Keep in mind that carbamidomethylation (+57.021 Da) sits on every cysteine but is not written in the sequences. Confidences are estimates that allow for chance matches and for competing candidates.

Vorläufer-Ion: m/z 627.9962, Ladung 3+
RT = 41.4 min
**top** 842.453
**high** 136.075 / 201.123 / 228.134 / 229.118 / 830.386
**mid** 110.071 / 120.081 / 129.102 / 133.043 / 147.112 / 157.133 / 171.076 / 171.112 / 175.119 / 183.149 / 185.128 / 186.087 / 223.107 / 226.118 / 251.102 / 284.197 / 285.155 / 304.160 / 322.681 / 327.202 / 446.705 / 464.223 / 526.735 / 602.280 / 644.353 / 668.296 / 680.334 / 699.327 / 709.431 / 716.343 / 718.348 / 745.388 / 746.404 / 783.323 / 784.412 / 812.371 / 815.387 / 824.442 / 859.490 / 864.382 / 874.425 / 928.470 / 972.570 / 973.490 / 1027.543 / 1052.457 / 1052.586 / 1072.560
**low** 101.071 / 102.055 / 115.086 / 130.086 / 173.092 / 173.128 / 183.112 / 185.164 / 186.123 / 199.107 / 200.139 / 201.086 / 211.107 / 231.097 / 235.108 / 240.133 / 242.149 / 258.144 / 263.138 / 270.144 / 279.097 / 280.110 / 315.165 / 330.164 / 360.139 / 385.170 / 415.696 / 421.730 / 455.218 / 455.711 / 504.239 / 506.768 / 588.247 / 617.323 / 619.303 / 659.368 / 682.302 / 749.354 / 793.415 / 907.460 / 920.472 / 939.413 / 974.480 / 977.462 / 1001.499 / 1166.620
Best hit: VETEEKNPLPTPQMLR
Est. probability: 99%
Also possible: none found
Elemental formula: C81H136N22O27S
Monoisotopic mass: 1880.9666 Da
Error: +0.1 ppm
Cleavages seen: 9 of 15
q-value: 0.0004
Neutral mass: 1880.967 Da
Termini: one end was not made by the enzyme
Fragment matches: 842.453 -> y_7; 830.386 -> b_7; 229.118 -> b_2; 201.123 -> a_2; 644.353 -> y_5; 175.119 -> y_1; 824.442 -> y_7-H2O; 716.343 -> b_6; 322.681 -> y_5 2+; 464.223 -> b_8 2+; 812.371 -> b_7-H2O; 226.118 -> internal PQ; 1052.586 -> y_9; 171.112 -> internal PT-CO; 199.107 -> internal PT; 455.711 -> b_8-NH3 2+; 102.055 -> Imm-E; 455.218 -> b_8-H2O 2+; 421.730 -> y_7 2+; 360.139 -> internal ETE; 240.133 -> internal EK-H2O; 330.164 -> b_3; 101.071 -> Imm-Q; 588.247 -> b_5; 258.144 -> internal EK; 1166.620 -> y_10; 211.107 -> b_2-H2O; 231.097 -> internal ET; 415.696 -> b_7 2+

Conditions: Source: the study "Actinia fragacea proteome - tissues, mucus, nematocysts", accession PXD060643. The sample comes from Actinia fragacea. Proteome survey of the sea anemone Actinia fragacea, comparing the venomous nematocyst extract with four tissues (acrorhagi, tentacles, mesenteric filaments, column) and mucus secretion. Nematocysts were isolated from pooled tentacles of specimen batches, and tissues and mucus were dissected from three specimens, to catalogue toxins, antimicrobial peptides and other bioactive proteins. Recorded for this sample: extract: SDT buffer protein extract, trypsin digest. Proteins were subjected to digestion with trypsin. The data come from Q Exactive HF.